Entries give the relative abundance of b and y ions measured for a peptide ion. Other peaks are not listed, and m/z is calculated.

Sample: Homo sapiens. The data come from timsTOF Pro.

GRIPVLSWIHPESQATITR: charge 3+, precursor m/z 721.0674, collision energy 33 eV
BEGIN PEAKS
455.269[962] <b8^2>
570.294[999] <y10^2>
580.340[435] <b10^2>
636.419[620] <b6>
689.394[185] <y6>
693.388[731] <b12^2>
723.451[361] <b7>
776.426[583] <y7>
905.469[453] <y8>
909.531[259] <b8>
917.994[426] <y16^2>
974.536[416] <y17^2>
1002.521[500] <y9>
1022.615[481] <b9>
1139.580[462] <y10>
1159.673[555] <b10>
1252.664[287] <y11>
END PEAKS

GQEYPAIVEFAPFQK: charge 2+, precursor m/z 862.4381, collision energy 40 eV
BEGIN PEAKS
315.130[999] <b3>
422.240[333] <y3>
519.293[387] <y4>
575.246[401] <b5>
590.330[333] <y5>
737.398[313] <y6>
866.441[163] <y7>
965.509[75] <y8>
1078.593[306] <y9>
1246.683[156] <y11>
END PEAKS

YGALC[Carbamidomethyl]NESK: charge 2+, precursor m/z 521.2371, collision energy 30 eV
BEGIN PEAKS
221.092[999] <b2>
234.145[612] <y2>
292.129[550] <b3>
363.187[316] <y3>
477.230[347] <y4>
637.261[479] <y5>
750.345[398] <y6>
821.382[449] <y7>
878.404[632] <y8>
895.361[255] <b8>
END PEAKS

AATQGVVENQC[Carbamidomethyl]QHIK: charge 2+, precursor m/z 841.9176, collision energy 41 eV
BEGIN PEAKS
260.197[483] <y2>
372.188[797] <b4>
397.256[999] <y3>
429.209[528] <b5>
525.314[584] <y4>
528.278[685] <b6>
627.346[696] <b7>
685.345[853] <y5>
756.389[112] <b8>
813.404[168] <y6>
927.447[112] <y7>
1056.489[326] <y8>
1155.557[427] <y9>
1254.626[123] <y10>
1311.647[393] <y11>
END PEAKS

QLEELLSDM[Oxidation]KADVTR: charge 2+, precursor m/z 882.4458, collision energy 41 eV
BEGIN PEAKS
242.150[439] <b2>
371.193[504] <b3>
375.235[532] <y3>
490.262[383] <y4>
500.235[999] <b4>
561.299[103] <y5>
613.319[504] <b5>
689.394[430] <y6>
726.403[747] <b6>
813.435[401] <b7>
836.429[103] <y7>
928.462[681] <b8>
951.456[243] <y8>
1038.488[551] <y9>
1151.573[299] <y10>
1264.657[373] <y11>
1274.630[93] <b11>
1389.657[93] <b12>
END PEAKS

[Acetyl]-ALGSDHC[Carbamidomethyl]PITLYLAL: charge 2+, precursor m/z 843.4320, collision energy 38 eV
BEGIN PEAKS
203.139[353] <y2>
316.223[768] <y3>
479.286[768] <y4>
486.219[999] <b5>
592.370[538] <y5>
623.278[799] <b6>
693.418[615] <y6>
783.309[615] <b7>
880.362[461] <b8>
993.446[430] <b9>
1094.494[476] <b10>
1207.578[891] <b11>
1370.641[307] <b12>
1459.725[707] <y13>
1483.725[722] <b13>
END PEAKS